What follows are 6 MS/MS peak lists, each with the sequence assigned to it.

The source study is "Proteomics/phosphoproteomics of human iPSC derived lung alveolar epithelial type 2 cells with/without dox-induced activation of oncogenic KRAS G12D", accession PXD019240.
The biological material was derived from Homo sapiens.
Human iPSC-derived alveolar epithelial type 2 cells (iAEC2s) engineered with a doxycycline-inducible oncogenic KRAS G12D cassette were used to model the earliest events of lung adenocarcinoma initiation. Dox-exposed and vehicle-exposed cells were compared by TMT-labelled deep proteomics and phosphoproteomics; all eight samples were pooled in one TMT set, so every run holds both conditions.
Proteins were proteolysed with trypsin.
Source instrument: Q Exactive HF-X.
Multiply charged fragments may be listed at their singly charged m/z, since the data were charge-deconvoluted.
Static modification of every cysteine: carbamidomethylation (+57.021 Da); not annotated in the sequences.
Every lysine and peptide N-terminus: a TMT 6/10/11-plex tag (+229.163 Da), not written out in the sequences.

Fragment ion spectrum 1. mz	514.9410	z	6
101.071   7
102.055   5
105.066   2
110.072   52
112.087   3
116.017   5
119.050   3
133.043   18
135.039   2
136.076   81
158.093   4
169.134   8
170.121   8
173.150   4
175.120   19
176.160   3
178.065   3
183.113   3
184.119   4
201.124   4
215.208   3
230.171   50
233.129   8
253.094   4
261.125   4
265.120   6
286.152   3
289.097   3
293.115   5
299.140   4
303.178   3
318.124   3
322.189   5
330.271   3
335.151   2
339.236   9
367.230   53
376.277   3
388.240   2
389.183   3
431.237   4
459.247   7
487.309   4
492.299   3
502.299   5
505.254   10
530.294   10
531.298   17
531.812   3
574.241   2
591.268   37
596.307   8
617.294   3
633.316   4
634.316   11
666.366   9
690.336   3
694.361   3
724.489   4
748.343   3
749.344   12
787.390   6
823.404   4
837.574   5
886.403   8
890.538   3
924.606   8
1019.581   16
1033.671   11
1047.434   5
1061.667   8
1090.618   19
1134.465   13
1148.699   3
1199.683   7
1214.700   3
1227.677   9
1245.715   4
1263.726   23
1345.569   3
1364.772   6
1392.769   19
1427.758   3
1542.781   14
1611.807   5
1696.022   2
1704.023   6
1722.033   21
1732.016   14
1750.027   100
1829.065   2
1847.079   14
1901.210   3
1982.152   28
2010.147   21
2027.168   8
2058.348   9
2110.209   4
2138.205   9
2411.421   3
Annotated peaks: y1 +R = 175.120, y2 +Q = 303.178, y3 +Q = 431.237, y4 +C = 591.268, y5 +V = 690.336, y6 +P = 787.390, b1 +H = 367.230, b1²⁺ = 184.119, b2 +K = 724.489, b3 +L = 837.574, b4 +S = 924.606, b5 +H = 1061.667, b6 +S = 1148.699, b7 +D = 1263.726, b8 +E = 1392.769, b9 +K = 1750.027, b10 +P = 1847.079, b11 +Y = 2010.147, b12 +Q = 2138.205, y1-NH3 = 158.093, y2-NH3 = 286.152, y4-NH3 = 574.241, b7-H2O = 1245.715, b9-H2O = 1732.016, b10-H2O = 1829.065, a1 = 339.236, a5 = 1033.671, a8 = 1364.772, a9 = 1722.033, a11 = 1982.152, a12 = 2110.209, int LS-H2O = 183.113, int LS = 201.124, int PY-CO = 233.129, int PY = 261.125, int QC = 289.097, int PYQ = 389.183, int EK = 487.309, immonium Q = 101.071, immonium E = 102.055, immonium H = 110.072, immonium R-NH3 = 112.087, immonium C(cam) = 133.043, immonium Y = 136.076, cleaved tag = 230.171
Putative IDs:
* HKLSHSDEKPYQCPVCQQR (confidence 99%)
Chemical formula: C124[13C]12H217N36[15N]3O38S2
Error: +0.7 ppm
Source protein: Myc-associated zinc finger protein (MAZ, P56270)
Position in protein: 297-315

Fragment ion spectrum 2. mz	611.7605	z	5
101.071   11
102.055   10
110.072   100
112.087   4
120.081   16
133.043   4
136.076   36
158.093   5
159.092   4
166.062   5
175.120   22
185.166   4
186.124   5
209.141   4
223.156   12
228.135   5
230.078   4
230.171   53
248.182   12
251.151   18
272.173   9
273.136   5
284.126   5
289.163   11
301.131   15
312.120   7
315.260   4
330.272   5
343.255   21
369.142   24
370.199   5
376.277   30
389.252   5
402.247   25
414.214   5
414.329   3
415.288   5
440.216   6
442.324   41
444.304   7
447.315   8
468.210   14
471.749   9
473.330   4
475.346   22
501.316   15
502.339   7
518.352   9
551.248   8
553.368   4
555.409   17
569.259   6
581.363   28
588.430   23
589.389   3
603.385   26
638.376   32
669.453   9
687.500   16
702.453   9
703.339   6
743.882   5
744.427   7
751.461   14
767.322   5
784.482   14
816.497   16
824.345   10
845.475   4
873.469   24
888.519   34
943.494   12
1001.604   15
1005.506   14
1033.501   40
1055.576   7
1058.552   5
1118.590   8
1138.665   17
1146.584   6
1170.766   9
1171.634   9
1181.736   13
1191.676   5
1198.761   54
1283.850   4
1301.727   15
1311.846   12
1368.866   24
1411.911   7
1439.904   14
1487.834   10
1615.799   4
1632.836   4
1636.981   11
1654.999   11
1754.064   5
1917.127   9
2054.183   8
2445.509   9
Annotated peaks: y1 +R = 175.120, y3 +GG = 289.163, y4 +L = 402.247, y5 +V = 501.316, y6 +H = 638.376, y7 +I = 751.461, y8 +H = 888.519, y9 +L = 1001.604, y10 +H = 1138.665, y11 +Y = 1301.727, y13 +SV = 1487.834, b1 +L = 343.255, b2 +V = 442.324, b3 +I = 555.409, b4 +N = 669.453, b5 +D = 784.482, b7 +GK = 1198.761, b8 +L = 1311.846, b9 +G = 1368.866, b10 +A = 1439.904, b12 +QS = 1654.999, b13 +V = 1754.064, b14 +Y = 1917.127, b15 +H = 2054.183, y1-NH3 = 158.093, b7-NH3 = 1181.736, b12-H2O = 1636.981, a1 = 315.260, a2 = 414.329, a7 = 1170.766, a8 = 1283.850, a10 = 1411.911, int HL-CO = 223.156, int IN = 228.135, int ND = 230.078, int HL = 251.151, int YH-CO = 273.136, int YH = 301.131, int YHL = 414.214, int GK = 415.288, immonium Q = 101.071, immonium H = 110.072, immonium R-NH3 = 112.087, immonium Y = 136.076, cleaved tag = 230.171
Putative IDs:
* LVINDGKLGAQSVYHLHIHVLGGR (confidence 99%)
Chemical formula: C133[13C]8H230N38[15N]2O35
Error: +0.2 ppm
Source protein: Adenosine 5'-monophosphoramidase HINT2 (HINT2, Q9BX68)
Position in protein: 133-156

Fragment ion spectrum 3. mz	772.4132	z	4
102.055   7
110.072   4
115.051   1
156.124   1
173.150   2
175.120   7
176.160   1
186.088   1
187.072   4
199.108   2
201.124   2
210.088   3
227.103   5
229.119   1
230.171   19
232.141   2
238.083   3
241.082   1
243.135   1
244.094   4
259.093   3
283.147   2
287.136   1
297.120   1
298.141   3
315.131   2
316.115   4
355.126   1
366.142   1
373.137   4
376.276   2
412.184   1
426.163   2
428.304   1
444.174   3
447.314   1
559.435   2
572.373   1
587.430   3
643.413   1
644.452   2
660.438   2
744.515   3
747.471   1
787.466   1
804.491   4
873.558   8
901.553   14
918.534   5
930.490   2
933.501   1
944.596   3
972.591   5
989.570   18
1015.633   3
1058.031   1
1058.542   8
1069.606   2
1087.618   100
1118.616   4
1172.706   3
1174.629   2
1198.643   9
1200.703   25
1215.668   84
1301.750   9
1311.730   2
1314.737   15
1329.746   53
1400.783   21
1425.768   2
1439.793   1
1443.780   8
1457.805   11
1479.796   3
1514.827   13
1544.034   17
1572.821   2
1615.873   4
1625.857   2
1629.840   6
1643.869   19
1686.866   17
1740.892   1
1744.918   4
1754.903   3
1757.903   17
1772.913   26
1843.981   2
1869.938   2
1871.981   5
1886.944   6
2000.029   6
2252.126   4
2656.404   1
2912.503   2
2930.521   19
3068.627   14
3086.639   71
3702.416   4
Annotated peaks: y1 +R = 175.120, y4 +AGK = 660.438, y5 +S = 747.471, y6 +G = 804.491, y7 +N = 918.534, y8 +A = 989.570, y9 +E = 1118.616, y10 +P = 1215.668, y11 +V = 1314.737, y12 +E = 1443.780, y13 +E = 1572.821, y14 +G = 1629.840, y15 +G = 1686.866, y16 +A = 1757.903, y17 +E = 1886.944, y18 +L = 2000.029, y19²⁺ +D = 1058.031, b1 +K = 587.430, b2 +G = 644.452, b4 +QE = 901.553, b5 +A = 972.591, b6 +D = 1087.618, b7 +L = 1200.703, b8 +E = 1329.746, b9 +A = 1400.783, b10 +G = 1457.805, b11 +G = 1514.827, b12 +E = 1643.869, b13 +E = 1772.913, b14 +V = 1871.981, y3-NH3 = 572.373, y4-NH3 = 643.413, y6-NH3 = 787.466, y10-NH3 = 1198.643, y12-H2O = 1425.768, y16-NH3 = 1740.892, b6-H2O = 1069.606, b8-H2O = 1311.730, b10-H2O = 1439.793, b12-H2O = 1625.857, b13-H2O = 1754.903, a1 = 559.435, a3 = 744.515, a4 = 873.558, a5 = 944.596, a7 = 1172.706, a8 = 1301.750, a12 = 1615.873, a13 = 1744.918, a14 = 1843.981, p = 3086.639, int GG = 115.051, int GQ = 186.088, int AD = 187.072, int PE-CO = 199.108, int DL-CO = 201.124, int PE = 227.103, int DL = 229.119, int EE-H2O = 241.082, int LE = 243.135, int GGE = 244.094, int EE = 259.093, int GQE-H2O = 297.120, int PEA = 298.141, int GQE = 315.131, int EAD = 316.115, int GGEE = 373.137, int PEAN = 412.184, int QEAD = 444.174, immonium E = 102.055, cleaved tag = 230.171
Putative IDs:
* KGQEADLEAGGEEVPEANGSAGKR (confidence 99%)
Chemical formula: C121[13C]12H219N34[15N]3O46
Error: -0.4 ppm
Source protein: Cell growth-regulating nucleolar protein (LYAR, Q9NX58)
Position in protein: 225-248

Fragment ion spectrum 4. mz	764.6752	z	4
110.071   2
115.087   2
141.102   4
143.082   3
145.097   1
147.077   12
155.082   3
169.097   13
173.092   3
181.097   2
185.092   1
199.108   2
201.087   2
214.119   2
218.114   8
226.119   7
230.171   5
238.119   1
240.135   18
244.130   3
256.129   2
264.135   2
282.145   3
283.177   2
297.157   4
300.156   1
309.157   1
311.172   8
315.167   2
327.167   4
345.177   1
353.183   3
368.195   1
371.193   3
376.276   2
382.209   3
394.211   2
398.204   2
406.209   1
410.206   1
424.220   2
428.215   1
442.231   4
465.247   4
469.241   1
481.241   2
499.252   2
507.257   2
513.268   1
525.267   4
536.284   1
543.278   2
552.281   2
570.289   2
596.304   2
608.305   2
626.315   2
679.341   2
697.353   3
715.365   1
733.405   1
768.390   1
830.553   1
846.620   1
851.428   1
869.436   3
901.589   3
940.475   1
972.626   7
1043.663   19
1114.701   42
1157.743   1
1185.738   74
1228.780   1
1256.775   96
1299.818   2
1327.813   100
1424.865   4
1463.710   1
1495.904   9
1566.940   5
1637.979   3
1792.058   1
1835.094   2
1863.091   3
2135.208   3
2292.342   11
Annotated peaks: y1 +Q = 147.077, y2 +A = 218.114, b4 = 830.553, b5 +A = 901.589, b6 +A = 972.626, b7 +A = 1043.663, b8 +A = 1114.701, b9 +A = 1185.738, b10 +A = 1256.775, b11 +A = 1327.813, b12 +P = 1424.865, b13 +A = 1495.904, b14 +A = 1566.940, b15 +A = 1637.979, y2-NH3 = 201.087, b17-H2O = 1792.058, b18-H2O = 1863.091, a9 = 1157.743, a10 = 1228.780, a11 = 1299.818, int AA-CO = 115.087, int AP-CO = 141.102, int AA = 143.082, int AT-CO = 145.097, int AT-H2O = 155.082, int AP = 169.097, int AT = 173.092, int PT-H2O = 181.097, int PT = 199.108, int AAA = 214.119, int AAT-H2O = 226.119, int AAP = 240.135, int AAT = 244.130, int PTT-H2O = 282.145, int PTT = 300.156, int AAAP = 311.172, int AAAT = 315.167, int TTAA = 345.177, int TAPT = 371.193, int PAAAA = 382.209, int PTTAA = 442.231, int PTTAAT = 543.278, cleaved tag = 230.171
Putative IDs:
* TKAAAAAAAAAPAAAATAPTTAATTAATAAQ (confidence 90%)
Chemical formula: C125[13C]8H225N35[15N]2O44
Error: +0.1 ppm
Source protein: Signal recognition particle 14 kDa protein (SRP14, P37108)
Position in protein: 106-136

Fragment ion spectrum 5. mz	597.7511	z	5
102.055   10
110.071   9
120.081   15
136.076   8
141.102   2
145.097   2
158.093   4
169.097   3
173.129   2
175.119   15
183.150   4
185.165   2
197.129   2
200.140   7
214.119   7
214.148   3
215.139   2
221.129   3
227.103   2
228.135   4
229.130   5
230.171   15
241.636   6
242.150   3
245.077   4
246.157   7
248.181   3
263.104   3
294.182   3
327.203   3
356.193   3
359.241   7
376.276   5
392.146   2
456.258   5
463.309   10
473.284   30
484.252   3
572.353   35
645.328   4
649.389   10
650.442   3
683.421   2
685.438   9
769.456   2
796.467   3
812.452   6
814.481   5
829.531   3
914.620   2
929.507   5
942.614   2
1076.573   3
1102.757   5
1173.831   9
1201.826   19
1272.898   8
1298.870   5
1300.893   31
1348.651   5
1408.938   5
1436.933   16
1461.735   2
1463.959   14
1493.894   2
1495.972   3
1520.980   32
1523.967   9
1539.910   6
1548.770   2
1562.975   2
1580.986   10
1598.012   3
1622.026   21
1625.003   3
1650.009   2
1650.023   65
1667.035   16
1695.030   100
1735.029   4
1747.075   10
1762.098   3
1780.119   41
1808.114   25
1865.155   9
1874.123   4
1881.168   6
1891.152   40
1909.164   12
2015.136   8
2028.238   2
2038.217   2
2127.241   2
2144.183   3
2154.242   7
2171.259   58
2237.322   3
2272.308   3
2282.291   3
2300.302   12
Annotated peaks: y1 +R = 175.119, y2 +A = 246.157, y3 +I = 359.241, y4 +N = 473.284, y5 +V = 572.353, y6 +I = 685.438, y7 +E = 814.481, y8 +D = 929.507, y9 +F = 1076.573, b3 +QKN = 829.531, b4 +I = 942.614, b5²⁺ +K = 650.442, b6 +H = 1436.933, b7 +S = 1523.967, b8 +G = 1580.986, b9 +N = 1695.030, b10 +I = 1808.114, b11 +T = 1909.164, b13 +FD = 2171.259, b14 +E = 2300.302, y1-NH3 = 158.093, y2-NH3 = 229.130, y4-NH3 = 456.258, y7-H2O = 796.467, b8-H2O = 1562.975, b11-H2O = 1891.152, b12-H2O = 2038.217, b13-NH3 = 2154.242, b14-H2O = 2282.291, a4 = 914.620, a6 = 1408.938, a7 = 1495.972, a9 = 1667.035, a10 = 1780.119, a11 = 1881.168, a14 = 2272.308, int IT-H2O = 197.129, int NI-CO = 200.140, int VN = 214.119, int IT = 215.139, int NI = 228.135, int DE = 245.077, int FD = 263.104, int IVN = 327.203, int FDE = 392.146, immonium E = 102.055, immonium H = 110.071, immonium F = 120.081, cleaved tag = 230.171
Putative IDs:
* QKNIKHSGNITFDEIVNIAR (confidence 99%)
Chemical formula: C124[13C]12H225N34[15N]3O37
Error: +0.5 ppm
Source protein: Large ribosomal subunit protein uL11 (RPL12, P30050)
Position in protein: 95-114

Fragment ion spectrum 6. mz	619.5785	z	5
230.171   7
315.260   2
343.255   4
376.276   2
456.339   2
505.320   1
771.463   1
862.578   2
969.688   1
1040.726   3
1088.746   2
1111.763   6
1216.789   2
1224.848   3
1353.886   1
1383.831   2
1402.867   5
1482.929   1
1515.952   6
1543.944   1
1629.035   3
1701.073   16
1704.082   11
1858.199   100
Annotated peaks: y1 +K = 376.276, y12 = 1383.831, b5 = 969.688, b6 +A = 1040.726, b7 +A = 1111.763, b8 +L = 1224.848, cleaved tag = 230.171
Putative IDs:
* GVKLLAALLEDEGGSGRPLLQAAK (confidence 90%)
Chemical formula: C130[13C]12H244N33[15N]3O39
Error: +1.0 ppm
Source protein: Talin-1 (TLN1, Q9Y490)
Position in protein: 590-613